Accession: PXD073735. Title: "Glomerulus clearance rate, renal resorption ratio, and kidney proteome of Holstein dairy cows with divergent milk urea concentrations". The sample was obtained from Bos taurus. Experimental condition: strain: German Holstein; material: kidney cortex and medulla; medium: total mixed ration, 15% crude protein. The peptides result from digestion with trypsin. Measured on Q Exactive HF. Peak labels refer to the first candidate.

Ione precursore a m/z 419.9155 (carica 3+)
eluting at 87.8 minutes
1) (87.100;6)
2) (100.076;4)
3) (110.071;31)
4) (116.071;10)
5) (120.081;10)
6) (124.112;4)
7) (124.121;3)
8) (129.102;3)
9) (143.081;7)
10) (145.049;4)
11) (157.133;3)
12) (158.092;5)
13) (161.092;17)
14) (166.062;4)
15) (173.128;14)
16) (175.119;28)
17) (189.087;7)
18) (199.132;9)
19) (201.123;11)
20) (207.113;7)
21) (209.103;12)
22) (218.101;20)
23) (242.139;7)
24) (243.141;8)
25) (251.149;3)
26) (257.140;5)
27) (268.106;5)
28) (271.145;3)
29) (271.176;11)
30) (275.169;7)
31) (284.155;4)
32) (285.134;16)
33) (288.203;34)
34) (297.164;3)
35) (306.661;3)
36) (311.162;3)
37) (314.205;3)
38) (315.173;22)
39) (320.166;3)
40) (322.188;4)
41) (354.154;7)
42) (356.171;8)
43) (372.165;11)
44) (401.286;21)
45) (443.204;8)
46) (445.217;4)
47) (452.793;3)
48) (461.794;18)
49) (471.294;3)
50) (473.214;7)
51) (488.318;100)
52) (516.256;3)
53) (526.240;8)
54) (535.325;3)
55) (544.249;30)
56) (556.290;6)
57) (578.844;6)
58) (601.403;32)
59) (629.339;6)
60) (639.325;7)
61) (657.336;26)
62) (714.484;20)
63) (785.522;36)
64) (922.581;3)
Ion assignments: {"y1+ +R": 175.119, "y2+ +L": 288.203, "y3+ +I": 401.286, "y4+ +S": 488.318, "y5+ +I": 601.403, "y6+ +L": 714.484, "y7+ +A": 785.522, "y8+ +H": 922.581, "y8++": 461.794, "y9++ +F": 535.325, "y10++ +S": 578.844, "b2+ +TS": 189.087, "b4+ +FH": 473.214, "b5+ +A": 544.249, "b6+ +L": 657.336, "y1-NH3+": 158.092, "y2-NH3+": 271.176, "y4-NH3+": 471.294, "y8-H2O++": 452.793, "b5-H2O+": 526.240, "b6-H2O+": 639.325, "b6-H2O++": 320.166, "a2+": 161.092, "a4+": 445.217, "a5+": 516.256, "a6+": 629.339, "int. IS-CO": 173.128, "int. IS": 201.123, "int. HA": 209.103, "int. FH-CO": 257.140, "int. FH": 285.134, "int. LIS": 314.205, "int. HAL": 322.188, "int. SFH-H2O": 354.154, "int. FHA": 356.171, "int. SFH": 372.165, "int. SFHA": 443.204, "Imm-H": 110.071, "Imm-F": 120.081}
Shortlist:
  TSFHALISILR - 0.99
PTMs: none
Theoretical neutral mass: 1256.7241 Da
Mass error: +0.4 ppm
Share of listed intensity explained: 79%
Backbone bonds with an ion: 10 of 10
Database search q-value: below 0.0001
Source protein: Mitochondrial 2-oxoglutarate/malate carrier protein (SLC25A11, P22292)
Protein's organism: Bos taurus
Stretches of unproven order: none